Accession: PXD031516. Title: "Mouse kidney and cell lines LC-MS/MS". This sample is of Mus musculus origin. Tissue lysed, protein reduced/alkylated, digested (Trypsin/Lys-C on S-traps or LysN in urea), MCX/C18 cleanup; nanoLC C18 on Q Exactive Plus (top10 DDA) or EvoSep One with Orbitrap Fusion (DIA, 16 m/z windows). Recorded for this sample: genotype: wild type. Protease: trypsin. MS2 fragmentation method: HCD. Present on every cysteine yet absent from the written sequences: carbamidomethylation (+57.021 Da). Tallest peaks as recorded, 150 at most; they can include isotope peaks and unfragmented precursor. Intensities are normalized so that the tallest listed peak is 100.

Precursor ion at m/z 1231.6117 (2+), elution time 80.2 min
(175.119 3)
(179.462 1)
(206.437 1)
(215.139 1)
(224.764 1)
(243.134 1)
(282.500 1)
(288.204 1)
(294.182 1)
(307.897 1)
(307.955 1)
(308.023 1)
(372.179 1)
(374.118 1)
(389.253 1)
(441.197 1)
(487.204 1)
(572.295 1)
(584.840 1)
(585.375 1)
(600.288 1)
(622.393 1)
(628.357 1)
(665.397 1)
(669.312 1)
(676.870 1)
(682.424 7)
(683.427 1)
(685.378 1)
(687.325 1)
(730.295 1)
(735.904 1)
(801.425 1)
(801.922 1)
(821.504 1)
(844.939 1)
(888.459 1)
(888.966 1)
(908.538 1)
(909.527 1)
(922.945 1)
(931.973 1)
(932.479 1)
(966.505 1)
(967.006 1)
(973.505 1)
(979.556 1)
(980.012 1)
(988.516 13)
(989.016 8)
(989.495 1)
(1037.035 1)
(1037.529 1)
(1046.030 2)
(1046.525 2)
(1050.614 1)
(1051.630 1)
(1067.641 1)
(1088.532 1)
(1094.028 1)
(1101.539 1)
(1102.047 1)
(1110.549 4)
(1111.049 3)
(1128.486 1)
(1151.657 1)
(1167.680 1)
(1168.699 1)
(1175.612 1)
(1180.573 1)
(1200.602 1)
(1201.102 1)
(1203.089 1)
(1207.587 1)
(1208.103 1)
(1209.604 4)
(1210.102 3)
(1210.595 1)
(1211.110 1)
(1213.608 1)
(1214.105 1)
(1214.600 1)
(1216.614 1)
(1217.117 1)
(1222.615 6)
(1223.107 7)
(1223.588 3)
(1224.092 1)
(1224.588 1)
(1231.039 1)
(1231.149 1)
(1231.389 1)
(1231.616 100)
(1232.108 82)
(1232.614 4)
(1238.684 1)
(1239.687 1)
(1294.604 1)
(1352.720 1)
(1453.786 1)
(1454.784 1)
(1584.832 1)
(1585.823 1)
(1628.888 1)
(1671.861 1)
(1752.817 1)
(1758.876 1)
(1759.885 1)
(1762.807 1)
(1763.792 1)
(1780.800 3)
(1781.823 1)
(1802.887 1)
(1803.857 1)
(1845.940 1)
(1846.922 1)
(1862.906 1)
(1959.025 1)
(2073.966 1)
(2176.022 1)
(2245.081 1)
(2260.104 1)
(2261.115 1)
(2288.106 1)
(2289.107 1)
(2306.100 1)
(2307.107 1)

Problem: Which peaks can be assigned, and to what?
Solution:
y1+: 175.119
y2+: 288.204
y3+: 389.253
y5+: 585.375
y6+: 682.424
y10+: 1067.641
y11++: 584.840
y12++: 628.357
y13++: 685.378
y14++: 735.904
y15++: 801.425
y16++: 844.939
y17++: 888.459
y18++: 931.973
y19++: 988.516
y20++: 1046.030
y21++: 1110.549
b2+: 243.134
b3+: 372.179
b4+: 487.204
b5+: 600.288
b6+: 687.325
b17+: 1780.800
b20+: 2073.966
b22+: 2288.106
y6-NH3+: 665.397
y7-NH3+: 821.504
y8-NH3+: 908.538
y10-NH3+: 1050.614
y11-NH3+: 1151.657
y12-NH3+: 1238.684
y13-NH3+: 1352.720
y13-NH3++: 676.870
y14-NH3+: 1453.786
y15-NH3+: 1584.832
y16-NH3+: 1671.861
y17-NH3+: 1758.876
y19-NH3++: 980.012
y21-H2O++: 1101.539
y21-NH3++: 1102.047
b6-H2O+: 669.312
b17-H2O+: 1762.807
b17-NH3+: 1763.792
a2+: 215.139
a5+: 572.295
a17+: 1752.817
a22+: 2260.104
precursor-H2O++: 1222.615
precursor++: 1231.616
int(PPV): 294.182
int(EED): 374.118
y6+ M+1: 683.427
y15++ M+1: 801.922
y17++ M+1: 888.966
y18++ M+1: 932.479
y19++ M+1: 989.016
y20++ M+1: 1046.525
y21++ M+1: 1111.049
precursor-H2O++ M+1: 1223.107
precursor++ M+1: 1232.108
precursor++ M+2: 1232.614
y12-NH3+ M+1: 1239.687
y14-NH3+ M+1: 1454.784
y15-NH3+ M+1: 1585.823
y17-NH3+ M+1: 1759.885
a22+ M+1: 2261.115
b22+ M+1: 2289.107

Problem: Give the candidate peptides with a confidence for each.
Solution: LEEDISSSMTNSTAASRPPVTLR
Confidence: confident, 99%
Not ruled out: none